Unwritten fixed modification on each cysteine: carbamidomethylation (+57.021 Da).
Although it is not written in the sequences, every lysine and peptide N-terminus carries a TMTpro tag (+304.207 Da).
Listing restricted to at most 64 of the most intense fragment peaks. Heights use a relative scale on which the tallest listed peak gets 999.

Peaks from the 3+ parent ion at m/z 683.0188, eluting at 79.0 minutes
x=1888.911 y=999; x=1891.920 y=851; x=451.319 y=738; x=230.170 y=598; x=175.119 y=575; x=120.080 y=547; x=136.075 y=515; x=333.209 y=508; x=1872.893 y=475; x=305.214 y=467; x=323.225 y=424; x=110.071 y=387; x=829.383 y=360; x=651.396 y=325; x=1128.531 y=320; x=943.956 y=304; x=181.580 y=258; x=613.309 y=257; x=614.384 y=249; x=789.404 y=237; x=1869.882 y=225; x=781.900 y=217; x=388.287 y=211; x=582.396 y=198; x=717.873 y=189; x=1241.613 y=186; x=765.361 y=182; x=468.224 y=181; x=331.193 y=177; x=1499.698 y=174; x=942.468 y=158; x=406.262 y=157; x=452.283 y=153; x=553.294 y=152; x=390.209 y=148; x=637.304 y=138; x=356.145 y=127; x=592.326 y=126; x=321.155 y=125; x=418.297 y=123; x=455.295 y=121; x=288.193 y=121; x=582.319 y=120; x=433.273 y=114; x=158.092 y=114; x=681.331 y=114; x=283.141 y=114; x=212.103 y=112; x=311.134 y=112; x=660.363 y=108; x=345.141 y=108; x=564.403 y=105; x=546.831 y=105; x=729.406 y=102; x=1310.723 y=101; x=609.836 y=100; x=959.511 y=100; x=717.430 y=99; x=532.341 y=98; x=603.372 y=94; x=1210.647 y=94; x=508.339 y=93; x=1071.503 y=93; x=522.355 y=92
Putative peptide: SREELGELSEQFYR
Confidence: 0.99
Modifications: only the fixed ones; Chemical formula: C83[13C]7H140N22[15N]2O30; Error: +0.1 ppm; Backbone bonds with an ion: 9 of 13; Measured neutral mass: 2046.035 Da
Assigned peaks:
F immonium 120.080
Y immonium 136.075
y1-NH3 158.092
y1 175.119
intact tag 305.214
y2-NH3 321.155
SEQ internal 345.141
y3-NH3 468.224
b7^2+ 553.294
b8^2+ 609.836
y4 613.309
b3-NH3 660.363
b10^2+ 717.873
b11^2+ 781.900
b4-NH3 789.404
y6 829.383
y7 942.468
b6-NH3 959.511
y8 1071.503
y9 1128.531
y10 1241.613
y12 1499.698

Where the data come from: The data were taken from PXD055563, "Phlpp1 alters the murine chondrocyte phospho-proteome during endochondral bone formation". Sample from Mus musculus. Recorded for this sample: material: chondrocytes; extract: total protein (unenriched); fraction: 05. The enzyme used for digestion was trypsin. Note that the instrument was Orbitrap Fusion Lumos.